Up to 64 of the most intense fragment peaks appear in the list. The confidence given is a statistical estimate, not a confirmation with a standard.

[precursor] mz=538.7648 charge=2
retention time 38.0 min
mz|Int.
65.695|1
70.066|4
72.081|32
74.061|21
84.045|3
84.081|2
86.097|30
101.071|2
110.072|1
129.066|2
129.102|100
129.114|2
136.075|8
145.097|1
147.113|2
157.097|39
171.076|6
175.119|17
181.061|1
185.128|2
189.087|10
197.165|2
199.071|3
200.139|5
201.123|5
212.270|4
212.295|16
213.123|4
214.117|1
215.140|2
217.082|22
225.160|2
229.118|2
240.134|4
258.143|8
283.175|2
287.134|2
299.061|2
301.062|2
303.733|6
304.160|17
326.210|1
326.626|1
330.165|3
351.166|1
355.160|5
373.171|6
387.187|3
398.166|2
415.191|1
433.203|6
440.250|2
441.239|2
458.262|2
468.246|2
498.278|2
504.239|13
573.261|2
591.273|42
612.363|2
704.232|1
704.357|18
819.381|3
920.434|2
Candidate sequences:
* GVTDLSAEER (confidence 0.99)
Theoretical neutral mass: 1075.5146 Da
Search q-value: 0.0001
Protein: DNA-directed RNA polymerase subunit beta (rpoB, A0A3F3HHE0)
Residues: 848-857
Taxon: Fructobacillus tropaeoli
Measured neutral mass: 1075.515 Da
Order taken from the database: G1-V2
Fragment matches:
| m/z | ion |
|---|---|
| 72.08 | imm(V) |
| 74.06 | imm(T) |
| 84.05 | imm(E-H2O) |
| 86.10 | imm(L/I) |
| 129.10 | a2+ |
| 129.11 | imm(R) |
| 157.10 | b2+ |
| 175.12 | y1+ |
| 189.09 | TD-CO internal |
| 199.07 | TD-H2O internal |
| 201.12 | VT internal |
| 217.08 | TD internal |
| 229.12 | DL internal |
| 240.13 | b3-H2O+ |
| 258.14 | b3+ |
| 287.13 | y2-NH3+ |
| 304.16 | y2+ |
| 330.17 | TDL internal |
| 355.16 | b4-H2O+ |
| 373.17 | b4+ |
| 387.19 | DLSA internal |
| 415.19 | y3-H2O+ |
| 433.20 | y3+ |
| 468.25 | b5-H2O+ |
| 504.24 | y4+ |
| 573.26 | y5-H2O+ |
| 591.27 | y5+ |
| 704.36 | y6+ |
| 819.38 | y7+ |
| 920.43 | y8+ |

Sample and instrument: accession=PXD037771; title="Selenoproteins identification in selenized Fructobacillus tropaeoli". The sample comes from Fructobacillus tropaeoli. Experimental condition: strain: CRL 2034; material: cell-free extract; medium: MRSf; time: 24 h growth; extract: size-exclusion chromatography selenium peak fraction, trypsin digest. Protein cleavage by trypsin. The instrument in this experiment was Q Exactive HF; ions were fragmented by HCD.